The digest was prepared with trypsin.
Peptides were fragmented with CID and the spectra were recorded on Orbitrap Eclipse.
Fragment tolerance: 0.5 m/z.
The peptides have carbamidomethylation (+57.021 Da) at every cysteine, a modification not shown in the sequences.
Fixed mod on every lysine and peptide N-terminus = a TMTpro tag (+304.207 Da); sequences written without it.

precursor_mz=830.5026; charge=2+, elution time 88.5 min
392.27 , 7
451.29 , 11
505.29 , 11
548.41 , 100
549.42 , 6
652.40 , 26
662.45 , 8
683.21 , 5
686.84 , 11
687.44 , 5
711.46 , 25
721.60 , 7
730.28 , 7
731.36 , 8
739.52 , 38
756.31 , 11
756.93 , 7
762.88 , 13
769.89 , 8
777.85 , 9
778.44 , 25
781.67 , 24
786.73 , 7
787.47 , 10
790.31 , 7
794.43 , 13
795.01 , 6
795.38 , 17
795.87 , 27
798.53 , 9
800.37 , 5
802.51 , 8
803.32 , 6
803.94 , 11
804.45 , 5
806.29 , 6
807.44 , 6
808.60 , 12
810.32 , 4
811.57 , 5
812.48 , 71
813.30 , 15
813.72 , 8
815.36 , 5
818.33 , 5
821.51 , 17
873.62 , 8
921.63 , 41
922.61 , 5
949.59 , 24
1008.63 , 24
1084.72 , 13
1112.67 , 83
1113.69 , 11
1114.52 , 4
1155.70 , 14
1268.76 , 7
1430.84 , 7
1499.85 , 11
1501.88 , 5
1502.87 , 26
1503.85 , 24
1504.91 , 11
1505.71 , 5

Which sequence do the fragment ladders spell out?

Precursor m/z 830.5026 at 2+ works out to 1658.991 Da neutral mass.

With water plus a proton (19.018) as the starting point, the y ladder from the C-terminus reads:
y1 451.29: +432.27 = K(+304.21)
y2 548.41: +97.12 = P
y3 711.46: +163.05 = Y
y5 921.63: +210.17 = possibly L/I + P (order not shown)
y6 1008.63: +87.00 = S
y7 1155.70: +147.07 = F
y8 1268.76: +113.06 = L/I
Taking the last y ion from MH+ leaves 391.24 = S with the terminal +304.21

Start at 1.007 (a proton) and follow the b series from the N-terminus:
b1 392.27: +391.26 = S with the terminal +304.21
b2 505.29: +113.02 = L/I
b3 652.40: +147.11 = F
b4 739.52: +87.12 = S
b6 949.59: +210.07 = possibly L/I + P (order not shown)
b7 1112.67: +163.08 = Y
Final b -> MH+ less water: 529.32 = possibly K(+304.21) + P (order not shown)

These singly charged ions give only part of the sequence: SLFS(210.07 Da)YPK. L is written for L/I.

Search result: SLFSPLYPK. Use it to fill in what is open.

- PL: calculated 210.137, observed 210.07
Calculated mass 1658.989 Da; observed 1658.991 Da.

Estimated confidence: 99%
Annotation: 392.27 -> b1, 451.29 -> y1, 505.29 -> b2, 548.41 -> y2, 549.42 -> y2 isotope, 652.40 -> b3, 711.46 -> y3, 739.52 -> b4, 821.51 -> precursor-H2O²⁺, 921.63 -> y5, 922.61 -> y5 isotope, 949.59 -> b6, 1008.63 -> y6, 1112.67 -> b7, 1113.69 -> b7 isotope, 1155.70 -> y7, 1268.76 -> y8